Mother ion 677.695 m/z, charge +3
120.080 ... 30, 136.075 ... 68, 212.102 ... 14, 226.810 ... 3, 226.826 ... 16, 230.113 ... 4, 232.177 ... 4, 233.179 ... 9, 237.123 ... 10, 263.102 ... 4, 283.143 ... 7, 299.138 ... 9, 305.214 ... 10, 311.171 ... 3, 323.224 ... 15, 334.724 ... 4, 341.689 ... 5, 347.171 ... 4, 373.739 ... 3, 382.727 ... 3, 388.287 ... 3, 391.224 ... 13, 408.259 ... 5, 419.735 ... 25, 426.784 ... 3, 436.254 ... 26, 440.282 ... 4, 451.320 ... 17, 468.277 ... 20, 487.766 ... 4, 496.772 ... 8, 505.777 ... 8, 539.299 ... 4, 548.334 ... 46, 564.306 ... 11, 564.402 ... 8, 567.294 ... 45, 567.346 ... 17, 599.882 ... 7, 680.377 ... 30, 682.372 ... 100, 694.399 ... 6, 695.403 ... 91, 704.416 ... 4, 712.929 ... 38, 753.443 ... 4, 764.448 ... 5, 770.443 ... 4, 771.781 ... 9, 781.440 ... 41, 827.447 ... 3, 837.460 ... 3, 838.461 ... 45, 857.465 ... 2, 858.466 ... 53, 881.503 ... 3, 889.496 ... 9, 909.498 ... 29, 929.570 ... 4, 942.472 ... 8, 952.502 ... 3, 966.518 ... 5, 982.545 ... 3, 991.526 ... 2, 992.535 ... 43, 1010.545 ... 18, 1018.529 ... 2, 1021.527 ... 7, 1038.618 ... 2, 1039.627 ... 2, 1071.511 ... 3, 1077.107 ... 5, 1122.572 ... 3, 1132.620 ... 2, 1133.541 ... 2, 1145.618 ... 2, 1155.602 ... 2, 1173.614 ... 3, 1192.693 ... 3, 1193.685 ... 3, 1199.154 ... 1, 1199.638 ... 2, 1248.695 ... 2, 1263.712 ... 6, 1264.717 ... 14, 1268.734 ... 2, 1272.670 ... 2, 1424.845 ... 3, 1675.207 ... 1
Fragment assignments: 451.320 [y1 +K(tmtpro)], 548.334 [y2 +N(-nh3)], 695.403 [y3 +F], 858.466 [y4 +Y], 1021.527 [y5 +Y], 1122.572 [y6 +T], 468.277 [b1 +(tmtpro)-Y], 567.346 [b2 +V], 682.372 [b3 +D], 781.440 [b4 +V], 838.461 [b5 +G], 909.498 [b6 +A], 1010.545 [b7 +T], 1173.614 [b8 +Y], 992.535 [b7-H2O], 1155.602 [b8-H2O], 440.282 [a1], 753.443 [a4], 881.503 [a6], 982.545 [a7], 1145.618 [a8], 212.102 [internal-GAT-H2O], 230.113 [internal-GAT], 120.080 [F immonium], 136.075 [Y immonium], 305.214 [intact tag]
Call: (tmtpro)-YVDVGATYYFN(-nh3)K(tmtpro)
Confidence: likely, 75%
Runners-up: another sequence or form (long shot, 25%)

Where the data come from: Proteins were proteolysed with trypsin. The data come from Orbitrap Fusion Lumos.